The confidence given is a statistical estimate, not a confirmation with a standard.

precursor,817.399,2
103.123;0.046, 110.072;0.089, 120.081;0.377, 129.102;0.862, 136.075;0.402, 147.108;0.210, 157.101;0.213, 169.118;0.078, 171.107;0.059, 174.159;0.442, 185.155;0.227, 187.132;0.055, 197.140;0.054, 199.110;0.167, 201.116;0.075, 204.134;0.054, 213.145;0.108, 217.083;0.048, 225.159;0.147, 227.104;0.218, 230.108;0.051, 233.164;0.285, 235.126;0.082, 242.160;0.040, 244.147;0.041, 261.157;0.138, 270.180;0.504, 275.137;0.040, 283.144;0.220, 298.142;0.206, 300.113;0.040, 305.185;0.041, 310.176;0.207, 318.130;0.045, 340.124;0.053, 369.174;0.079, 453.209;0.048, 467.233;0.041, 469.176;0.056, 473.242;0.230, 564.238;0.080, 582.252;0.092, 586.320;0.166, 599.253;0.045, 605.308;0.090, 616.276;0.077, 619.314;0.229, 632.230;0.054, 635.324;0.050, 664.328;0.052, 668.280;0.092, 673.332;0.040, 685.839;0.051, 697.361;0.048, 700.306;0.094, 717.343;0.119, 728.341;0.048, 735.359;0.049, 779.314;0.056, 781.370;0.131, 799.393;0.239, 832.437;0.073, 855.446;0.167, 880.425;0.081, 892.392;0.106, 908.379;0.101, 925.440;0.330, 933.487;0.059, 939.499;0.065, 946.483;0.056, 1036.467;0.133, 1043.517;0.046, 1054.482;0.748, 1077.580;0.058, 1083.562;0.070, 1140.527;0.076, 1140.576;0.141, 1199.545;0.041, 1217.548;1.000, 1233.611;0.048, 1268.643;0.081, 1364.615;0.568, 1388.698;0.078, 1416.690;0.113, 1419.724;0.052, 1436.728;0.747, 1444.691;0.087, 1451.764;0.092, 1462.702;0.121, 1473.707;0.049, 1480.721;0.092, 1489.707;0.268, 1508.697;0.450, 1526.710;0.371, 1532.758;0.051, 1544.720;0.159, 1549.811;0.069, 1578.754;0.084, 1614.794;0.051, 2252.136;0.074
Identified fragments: y2 +YK at 310.176; y3 +Y at 473.242; y4 +L at 586.320; y5 +Q[Ammonia-loss] at 697.361; y8 +NGG at 925.440; y9 +E at 1054.482; y10 +Y at 1217.548; y11 +F at 1364.615; b3 +GVI at 270.180; b8 at 880.425; y9-H2O at 1036.467; y10-H2O at 1199.545; a2 at 129.102; NGGQ[Ammonia-loss] internal at 340.124; imm F at 120.081; imm Y at 136.075
Sequences that fit:
#1 GVIFYENGGQ[Ammonia-loss]LYYK, probability 0.50
#2 GVIFYEN[Ammonia-loss]GGQLYYK, probability 0.25
Precursor neutral mass: 1632.783 Da

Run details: The protease here was trypsin.